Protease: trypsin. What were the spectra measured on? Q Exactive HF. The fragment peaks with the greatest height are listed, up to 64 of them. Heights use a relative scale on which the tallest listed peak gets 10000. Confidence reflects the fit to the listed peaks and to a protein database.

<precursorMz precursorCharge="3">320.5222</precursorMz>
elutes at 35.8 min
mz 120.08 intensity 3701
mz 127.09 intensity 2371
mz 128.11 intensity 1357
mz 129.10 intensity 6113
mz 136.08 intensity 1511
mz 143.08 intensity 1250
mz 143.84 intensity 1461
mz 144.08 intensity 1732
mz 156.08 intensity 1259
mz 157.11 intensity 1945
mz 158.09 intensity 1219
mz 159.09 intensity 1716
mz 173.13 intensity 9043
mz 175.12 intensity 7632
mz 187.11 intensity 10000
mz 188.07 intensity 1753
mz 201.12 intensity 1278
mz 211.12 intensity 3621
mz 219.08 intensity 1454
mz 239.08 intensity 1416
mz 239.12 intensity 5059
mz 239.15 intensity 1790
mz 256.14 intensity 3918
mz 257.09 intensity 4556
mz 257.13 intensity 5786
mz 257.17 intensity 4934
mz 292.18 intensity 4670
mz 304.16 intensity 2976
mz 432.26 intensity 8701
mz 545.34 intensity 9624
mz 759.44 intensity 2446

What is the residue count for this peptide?
It has 8 residues.

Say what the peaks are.
y1 +R = 175.12, y2 +E = 304.16, y3 +K = 432.26, y4 +I = 545.34, y6 +DV = 759.44, b2 +SL = 201.12, y1-H2O = 157.11, y1-NH3 = 158.09, a2 = 173.13

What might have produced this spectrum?
SLDVIKER - very likely / VTVDIKER - long shot